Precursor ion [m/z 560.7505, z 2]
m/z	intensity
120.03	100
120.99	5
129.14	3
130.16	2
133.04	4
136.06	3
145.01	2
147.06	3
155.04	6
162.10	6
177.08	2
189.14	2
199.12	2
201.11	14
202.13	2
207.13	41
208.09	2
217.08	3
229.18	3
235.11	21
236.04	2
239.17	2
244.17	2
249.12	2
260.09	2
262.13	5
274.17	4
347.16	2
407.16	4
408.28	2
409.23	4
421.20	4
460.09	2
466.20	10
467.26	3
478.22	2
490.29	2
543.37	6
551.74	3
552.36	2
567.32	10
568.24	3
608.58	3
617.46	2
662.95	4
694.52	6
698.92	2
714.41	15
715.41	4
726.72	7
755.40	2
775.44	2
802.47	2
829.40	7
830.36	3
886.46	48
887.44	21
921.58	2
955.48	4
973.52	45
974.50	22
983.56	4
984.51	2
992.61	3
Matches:
- FSGDFTGFDK | near certain
Molecular formula: C52H69N11O17
Precursor error: -0.8 ppm
Explained intensity: 51%
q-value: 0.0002
From protein: Endoglucanase F (celCCF, P37698)
Protein positions: 99-108
Stretches of unproven order: none
Fragment annotation: y1 (147.06) | y2 (262.13) | y3 (409.23) | y4 (466.20) | y5 (567.32) | y6 (714.41) | y7 (829.40) | y8 (886.46) | y9 (973.52) | b2 (235.11) | b4 (407.16) | y1-H2O (129.14) | y9-H2O (955.48) | b2-H2O (217.08) | b3-H2O (274.17) | a2 (207.13) | parent-H2O^2 (551.74) | y4 13C (467.26) | y5 13C (568.24) | y6 13C (715.41) | y7 13C (830.36) | y8 13C (887.44)

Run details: Conditions of this sample: organism: Ruminiclostridium cellulolyticum + Desulfovibrio vulgaris + Methanospirillum hungatei + Methanosaeta concilii; strain: H10 + Hildenborough + JF-1 + GP6; material: cells (quad-culture cell pellet); medium: modified VM medium with 10 g/L cellulose. Protease used: trypsin. Run on LTQ Orbitrap Elite, fragmented with HCD. Fragment masses are of low resolution, good to about 0.5 m/z.